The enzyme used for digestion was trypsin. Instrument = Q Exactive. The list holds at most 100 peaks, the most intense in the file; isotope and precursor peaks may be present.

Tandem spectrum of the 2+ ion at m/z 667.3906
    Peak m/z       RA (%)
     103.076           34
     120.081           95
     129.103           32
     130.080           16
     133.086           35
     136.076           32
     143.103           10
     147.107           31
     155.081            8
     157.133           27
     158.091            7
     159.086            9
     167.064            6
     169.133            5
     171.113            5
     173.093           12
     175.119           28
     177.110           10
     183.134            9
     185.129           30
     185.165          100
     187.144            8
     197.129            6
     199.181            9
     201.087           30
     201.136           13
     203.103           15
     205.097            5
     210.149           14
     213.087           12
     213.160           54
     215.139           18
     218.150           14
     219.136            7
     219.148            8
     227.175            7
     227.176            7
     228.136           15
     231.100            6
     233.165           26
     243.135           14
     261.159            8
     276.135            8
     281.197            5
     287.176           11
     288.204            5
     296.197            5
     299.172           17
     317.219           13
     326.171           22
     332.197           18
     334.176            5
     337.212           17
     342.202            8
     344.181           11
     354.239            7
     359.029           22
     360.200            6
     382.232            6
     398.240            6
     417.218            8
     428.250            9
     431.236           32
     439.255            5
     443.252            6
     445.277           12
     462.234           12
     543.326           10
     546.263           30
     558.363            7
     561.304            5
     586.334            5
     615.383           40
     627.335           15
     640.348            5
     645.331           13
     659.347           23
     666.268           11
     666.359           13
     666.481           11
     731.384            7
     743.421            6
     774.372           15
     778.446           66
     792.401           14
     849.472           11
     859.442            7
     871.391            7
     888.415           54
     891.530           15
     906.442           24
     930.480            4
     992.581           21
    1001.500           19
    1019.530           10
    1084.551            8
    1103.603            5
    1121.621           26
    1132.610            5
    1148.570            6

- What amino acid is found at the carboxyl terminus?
  Lysine [K].

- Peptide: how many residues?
  Residues: 12.

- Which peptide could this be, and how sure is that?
  VLETLYGLQVAK - 99%

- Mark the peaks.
  129.10: y1-H2O, 136.08: immonium Y, 185.17: a2, 213.16: b2, 218.15: y2, 299.17: int(GLQ), 317.22: y3, 326.17: int(LET-H2O), 334.18: int(LYG), 342.20: b3, 344.18: int(LET), 398.24: int(GLQV), 428.25: y4-NH3, 443.25: b4, 445.28: y4, 462.23: int(YGLQ), 558.36: y5, 615.38: y6, 778.45: y7, 891.53: y8, 992.58: y9, 1103.60: y10-H2O, 1121.62: y10
Looks chimeric with: AELLNFVENQR, charge 2, m/z 666.85; its peaks: 175.12: y1, 201.09: b2, 417.22: y3, 546.26: y4, 645.33: y5, 792.40: y6, 906.44: y7, 1019.53: y8, 1132.61: y9